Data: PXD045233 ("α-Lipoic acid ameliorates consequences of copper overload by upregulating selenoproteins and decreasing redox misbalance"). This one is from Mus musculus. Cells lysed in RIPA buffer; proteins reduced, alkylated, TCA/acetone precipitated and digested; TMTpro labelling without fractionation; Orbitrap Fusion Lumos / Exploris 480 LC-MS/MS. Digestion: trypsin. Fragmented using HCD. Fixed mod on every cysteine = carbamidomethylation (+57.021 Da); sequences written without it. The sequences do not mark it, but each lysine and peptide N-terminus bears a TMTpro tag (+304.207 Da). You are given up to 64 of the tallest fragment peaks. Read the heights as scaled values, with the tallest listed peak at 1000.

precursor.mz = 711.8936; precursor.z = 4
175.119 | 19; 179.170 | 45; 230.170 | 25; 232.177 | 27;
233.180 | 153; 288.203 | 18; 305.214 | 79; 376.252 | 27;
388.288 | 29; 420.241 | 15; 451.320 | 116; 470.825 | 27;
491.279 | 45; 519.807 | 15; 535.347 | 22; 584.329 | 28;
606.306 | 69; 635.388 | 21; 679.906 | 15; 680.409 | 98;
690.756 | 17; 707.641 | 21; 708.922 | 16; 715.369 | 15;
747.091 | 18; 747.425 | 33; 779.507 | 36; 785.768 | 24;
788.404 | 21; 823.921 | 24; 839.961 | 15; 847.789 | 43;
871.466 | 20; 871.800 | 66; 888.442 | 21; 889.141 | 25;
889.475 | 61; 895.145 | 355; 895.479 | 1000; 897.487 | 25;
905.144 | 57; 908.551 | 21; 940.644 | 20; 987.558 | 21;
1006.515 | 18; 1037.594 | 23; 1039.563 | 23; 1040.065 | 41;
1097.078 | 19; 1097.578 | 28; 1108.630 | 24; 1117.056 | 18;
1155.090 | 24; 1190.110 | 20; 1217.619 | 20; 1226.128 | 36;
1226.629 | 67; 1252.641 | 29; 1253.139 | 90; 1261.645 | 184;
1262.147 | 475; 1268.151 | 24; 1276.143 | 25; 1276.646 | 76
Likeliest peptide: ADDKETCFAEEGKK, 0.99
Mods: only the fixed ones
Mass error: -1.0 ppm
Cleavages seen: 11 of 13
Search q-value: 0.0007
Source protein: Albumin (ALB, P02768)
Location: 585-598
Species: Homo sapiens
Peak assignments: y1 at 451.320 | y3 at 940.644 | y3 2+ at 470.825 | y4 2+ at 535.347 | y6 2+ at 635.388 | y7 2+ at 708.922 | y11 3+ at 747.091 | b1 at 376.252 | b2 at 491.279 | b3 at 606.306 | b4 2+ at 519.807 | b5 2+ at 584.329 | b8 2+ at 788.404 | b9 2+ at 823.921 | b10 2+ at 888.442 | precursor-NH3 4+ at 707.641 | whole tag at 305.214 | y11 3+ isotope at 747.425